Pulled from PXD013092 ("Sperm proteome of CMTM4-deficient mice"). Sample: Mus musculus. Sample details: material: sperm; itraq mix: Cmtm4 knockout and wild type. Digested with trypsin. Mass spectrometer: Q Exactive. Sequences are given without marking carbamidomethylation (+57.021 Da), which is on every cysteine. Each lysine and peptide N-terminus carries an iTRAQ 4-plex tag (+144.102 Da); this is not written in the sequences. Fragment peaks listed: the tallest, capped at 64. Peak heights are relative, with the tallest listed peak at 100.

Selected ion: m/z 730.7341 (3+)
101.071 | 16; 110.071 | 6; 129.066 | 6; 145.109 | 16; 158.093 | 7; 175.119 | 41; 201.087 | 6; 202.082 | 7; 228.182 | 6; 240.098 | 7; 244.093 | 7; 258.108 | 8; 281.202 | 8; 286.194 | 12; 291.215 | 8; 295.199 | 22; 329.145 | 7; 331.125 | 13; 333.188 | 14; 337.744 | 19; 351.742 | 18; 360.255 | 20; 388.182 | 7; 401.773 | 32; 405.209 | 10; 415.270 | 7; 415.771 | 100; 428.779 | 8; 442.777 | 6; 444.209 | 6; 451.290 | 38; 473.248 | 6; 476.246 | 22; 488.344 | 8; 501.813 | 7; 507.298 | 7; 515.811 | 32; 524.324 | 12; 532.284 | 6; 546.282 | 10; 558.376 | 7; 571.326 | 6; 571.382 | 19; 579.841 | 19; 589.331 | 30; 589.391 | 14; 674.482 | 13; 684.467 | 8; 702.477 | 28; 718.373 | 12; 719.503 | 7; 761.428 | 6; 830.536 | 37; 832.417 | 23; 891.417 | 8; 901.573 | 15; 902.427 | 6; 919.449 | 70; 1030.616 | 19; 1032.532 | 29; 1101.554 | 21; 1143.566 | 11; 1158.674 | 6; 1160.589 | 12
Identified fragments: 175.12 (y1 +R), 405.21 (y3 +TE), 476.25 (y4 +A), 589.33 (y5 +L), 718.37 (y6 +E), 832.42 (y7 +N), 919.45 (y8 +S), 1032.53 (y9 +L), 1160.59 (y10 +Q), 488.34 (b2 +KA), 589.39 (b3 +T), 295.20 (b3^2+), 702.48 (b4 +L), 351.74 (b4^2+), 830.54 (b5 +Q), 415.77 (b5^2+), 901.57 (b6 +A), 451.29 (b6^2+), 1030.62 (b7 +E), 515.81 (b7^2+), 1158.67 (b8 +Q), 579.84 (b8^2+), 158.09 (y1-NH3), 388.18 (y3-NH3), 571.33 (y5-H2O), 902.43 (y8-NH3), 1143.57 (y10-NH3), 571.38 (b3-H2O), 286.19 (b3-H2O^2+), 684.47 (b4-H2O), 442.78 (b6-NH3^2+), 507.30 (b7-NH3^2+), 674.48 (a4), 201.09 (internal-AE), 202.08 (internal-SN), 240.10 (internal-EQ-H2O), 244.09 (internal-NE), 258.11 (internal-EQ), 329.15 (internal-QAE), 331.13 (internal-SNE), 444.21 (internal-LSNE), 101.07 (imm. Q), 145.11 (whole tag)
Likeliest peptide: KATLQAEQLSNELATER
Assignment confidence: 0.99
Modified residues: only the fixed ones; Molecular formula: C87[13C]6H160N26[15N]2O32; Matched intensity: 78%; Bond coverage: 14 of 16; Source protein: Myosin-11 (Myh11, O08638); Organism: Mus musculus